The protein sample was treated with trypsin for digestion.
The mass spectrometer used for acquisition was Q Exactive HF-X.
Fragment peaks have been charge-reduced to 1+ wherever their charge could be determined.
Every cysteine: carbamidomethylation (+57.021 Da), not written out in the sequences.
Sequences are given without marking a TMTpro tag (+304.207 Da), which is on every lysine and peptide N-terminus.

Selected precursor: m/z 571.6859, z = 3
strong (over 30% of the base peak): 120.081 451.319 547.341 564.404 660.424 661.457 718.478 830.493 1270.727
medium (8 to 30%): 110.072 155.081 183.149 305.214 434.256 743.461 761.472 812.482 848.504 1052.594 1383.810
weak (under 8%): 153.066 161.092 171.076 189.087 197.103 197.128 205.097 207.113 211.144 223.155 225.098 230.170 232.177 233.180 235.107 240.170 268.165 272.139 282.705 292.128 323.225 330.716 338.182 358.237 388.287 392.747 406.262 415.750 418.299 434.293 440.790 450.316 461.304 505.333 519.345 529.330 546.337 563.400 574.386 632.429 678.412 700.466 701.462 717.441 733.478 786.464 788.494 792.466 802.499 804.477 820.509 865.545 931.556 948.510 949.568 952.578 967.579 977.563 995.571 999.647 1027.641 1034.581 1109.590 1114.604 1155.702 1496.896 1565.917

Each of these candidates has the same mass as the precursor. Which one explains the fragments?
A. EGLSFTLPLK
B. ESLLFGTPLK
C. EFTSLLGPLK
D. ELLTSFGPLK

D = ELLTSFGPLK. Count of matched b and y ions: 6 for A, 6 for B, 8 for C and 14 for D.

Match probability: 99%
Labelled peaks: F immonium (120.081) | GP internal (155.081) | TS-28 internal (161.092) | TS-18 internal (171.076) | PL-28 internal (183.149) | TS internal (189.087) | FG internal (205.097) | SF-28 internal (207.113) | PL internal (211.144) | SF internal (235.107) | GPL internal (268.165) | y2^2 (282.705) | SFG internal (292.128) | whole tag (305.214) | a1 (406.262) | b1 (434.256) | y1-17 (434.293) | y1 (451.319) | a2 (519.345) | b2-18 (529.330) | b2 (547.341) | y2 (564.404) | a3 (632.429) | b3 (660.424) | y3 (661.457) | y4-18 (700.466) | y4 (718.478) | a4 (733.478) | b4-18 (743.461) | b4 (761.472) | a5 (820.509) | b5-18 (830.493) | b5 (848.504) | y5 (865.545) | y6 (952.578) | a6 (967.579) | b6-18 (977.563) | b6 (995.571) | b7-18 (1034.581) | b7 (1052.594)